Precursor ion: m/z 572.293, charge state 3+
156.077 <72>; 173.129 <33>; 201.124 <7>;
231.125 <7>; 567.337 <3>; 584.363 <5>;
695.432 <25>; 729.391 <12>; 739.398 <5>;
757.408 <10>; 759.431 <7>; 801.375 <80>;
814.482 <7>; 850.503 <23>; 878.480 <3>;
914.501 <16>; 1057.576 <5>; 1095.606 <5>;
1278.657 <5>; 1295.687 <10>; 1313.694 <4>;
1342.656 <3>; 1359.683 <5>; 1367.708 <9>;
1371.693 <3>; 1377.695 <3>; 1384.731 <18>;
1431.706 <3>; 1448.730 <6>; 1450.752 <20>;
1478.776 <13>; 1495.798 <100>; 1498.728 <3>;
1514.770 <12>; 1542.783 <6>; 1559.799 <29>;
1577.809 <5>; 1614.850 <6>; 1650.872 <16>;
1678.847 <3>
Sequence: SIAEERDKRM(ox)AQKH
Match confidence: 90%
Close rivals: none in contention
Formula: C69H119N25O24S
Calculated monoisotopic mass: 1713.8581 Da
Matched intensity: 66%
Backbone bonds with an ion: 4 of 13
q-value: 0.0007
Protein: Small ribosomal subunit protein eS4 (rps-4, Q9N3X2)
Position in protein: 246-259
Protein's organism: Caenorhabditis elegans
Order not shown by the fragments: S1-I2, A3-D7, K8-Q12
Matched peaks:
  1495.798 b13-CH4SO
  801.375 b7
  156.077 y1
  173.129 a2
  1559.799 b13
  850.503 y7-CH4SO
  1450.752 y12-CH4SO
  914.501 y7
  1367.708 b12-CH4SO
  201.124 b2
  1542.783 b13-NH3
  1431.706 b12

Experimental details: Sample organism: Caenorhabditis elegans. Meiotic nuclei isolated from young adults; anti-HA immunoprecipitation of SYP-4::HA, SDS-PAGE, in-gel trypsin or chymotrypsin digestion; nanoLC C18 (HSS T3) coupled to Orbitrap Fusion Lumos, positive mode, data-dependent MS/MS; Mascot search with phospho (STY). Recorded for this sample: strain: syp-4::ha(ie29); gfp::cosa-1(meIs8); genotype: HA-tagged SYP-4, GFP-tagged COSA-1; material: meiotic nuclei from germline; time: young adult (48 hours after L1); medium: peptone-enriched nematode growth medium with E. coli OP50; treatment: bait: anti-HA antibody (SYP-4::HA); extract: anti-HA immunoprecipitation, in-gel digestion. enzyme=chymotrypsin.